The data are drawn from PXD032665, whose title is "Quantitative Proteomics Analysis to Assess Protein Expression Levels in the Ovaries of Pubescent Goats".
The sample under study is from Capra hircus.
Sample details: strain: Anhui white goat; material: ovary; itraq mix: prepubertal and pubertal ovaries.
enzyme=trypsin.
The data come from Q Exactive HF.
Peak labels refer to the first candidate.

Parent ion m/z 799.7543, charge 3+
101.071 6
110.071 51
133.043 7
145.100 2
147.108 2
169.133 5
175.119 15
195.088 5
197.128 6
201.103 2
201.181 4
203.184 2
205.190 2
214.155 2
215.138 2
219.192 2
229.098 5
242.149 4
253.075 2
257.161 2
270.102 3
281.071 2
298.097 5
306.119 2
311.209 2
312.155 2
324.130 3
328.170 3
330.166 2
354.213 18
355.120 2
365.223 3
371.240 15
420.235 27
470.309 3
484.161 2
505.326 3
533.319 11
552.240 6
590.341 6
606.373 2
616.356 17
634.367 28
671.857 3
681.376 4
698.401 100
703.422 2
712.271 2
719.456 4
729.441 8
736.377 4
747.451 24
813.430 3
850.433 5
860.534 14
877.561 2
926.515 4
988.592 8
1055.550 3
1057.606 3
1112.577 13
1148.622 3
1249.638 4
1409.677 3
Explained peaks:
m/z 175.119: y1 +R
m/z 371.240: y3 +PV
m/z 470.309: y4 +V
m/z 698.401: y6 +PM
m/z 813.430: y7 +D
m/z 926.515: y8 +L
m/z 1055.550: y9 +E
m/z 1112.577: y10 +G
m/z 1249.638: y11 +H
m/z 1409.677: y12 +C[+57.0215]
m/z 420.235: b1 +[+304.2054]-D
m/z 533.319: b2 +L
m/z 634.367: b3 +T
m/z 747.451: b4 +I
m/z 860.534: b5 +L
m/z 988.592: b6 +Q
m/z 1148.622: b7 +C[+57.0215]
m/z 671.857: b9^2 +HG
m/z 736.377: b10^2 +E
m/z 850.433: b12^2 +LD
m/z 257.161: y2-17
m/z 354.213: y3-17
m/z 681.376: y6-17
m/z 616.356: b3-18
m/z 729.441: b4-18
m/z 505.326: a2
m/z 606.373: a3
m/z 719.456: a4
m/z 169.133: VP-28 internal
m/z 195.088: HG internal
m/z 197.128: VP internal
m/z 214.155: LQ-28 internal
m/z 215.138: LT internal
m/z 229.098: PM internal
m/z 242.149: LQ internal
m/z 270.102: C[+57.0215]H-28 internal
m/z 298.097: C[+57.0215]H internal
m/z 306.119: HGE-18 internal
m/z 324.130: HGE internal
m/z 328.170: PMV internal
m/z 355.120: C[+57.0215]HG internal
m/z 484.161: C[+57.0215]HGE internal
m/z 101.071: immonium Q
m/z 110.071: immonium H
m/z 133.043: immonium C(cam)
Proposed peptide: [+304.2054]-DLTILQC[+57.0215]HGELDPMVPVR [0.99]
PTMs: an iTRAQ 8-plex tag on the N-terminus and carbamidomethylation on C7; Formula: C97[13C]7H173N28[15N]O31S2; Calculated monoisotopic mass: 2396.2499 Da; Share of listed intensity explained: 90%; Neutral mass: 2396.241 Da; Residues whose order the peaks leave open: P13-M14, P16-V17